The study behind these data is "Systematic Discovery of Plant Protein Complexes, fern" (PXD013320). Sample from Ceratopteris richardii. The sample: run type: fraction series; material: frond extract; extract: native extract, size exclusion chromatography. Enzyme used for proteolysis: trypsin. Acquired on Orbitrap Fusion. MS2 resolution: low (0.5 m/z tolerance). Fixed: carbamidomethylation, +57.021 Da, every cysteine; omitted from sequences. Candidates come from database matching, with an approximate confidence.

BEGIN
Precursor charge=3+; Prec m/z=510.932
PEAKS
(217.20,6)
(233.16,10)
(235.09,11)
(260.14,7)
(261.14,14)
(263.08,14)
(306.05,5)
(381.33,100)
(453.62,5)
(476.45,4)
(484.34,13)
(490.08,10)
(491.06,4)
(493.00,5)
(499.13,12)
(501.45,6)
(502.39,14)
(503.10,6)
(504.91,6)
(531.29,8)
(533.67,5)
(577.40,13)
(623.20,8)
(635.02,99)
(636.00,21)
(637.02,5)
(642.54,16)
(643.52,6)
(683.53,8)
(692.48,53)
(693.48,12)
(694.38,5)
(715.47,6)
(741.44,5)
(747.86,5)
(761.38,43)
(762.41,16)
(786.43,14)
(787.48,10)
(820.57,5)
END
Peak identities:
  260.14 y2 +LK
  741.44 y6
  484.34 y8++ +IL
  577.40 y10++ +SV
  635.02 y11++ +D
  692.48 y12++ +D
  263.08 b2 +FD
  233.16 b4++ +DS
  235.09 a2
Match: FDDSVILSHQELK
How sure: 99%
Also possible: nothing close
PTMs: none
Monoisotopic mass: 1529.7726 Da
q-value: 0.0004
Taxon: Ceratopteris richardii
Neutral mass: 1529.774 Da
Residues whose order the peaks leave open: S8-E11, L12-K13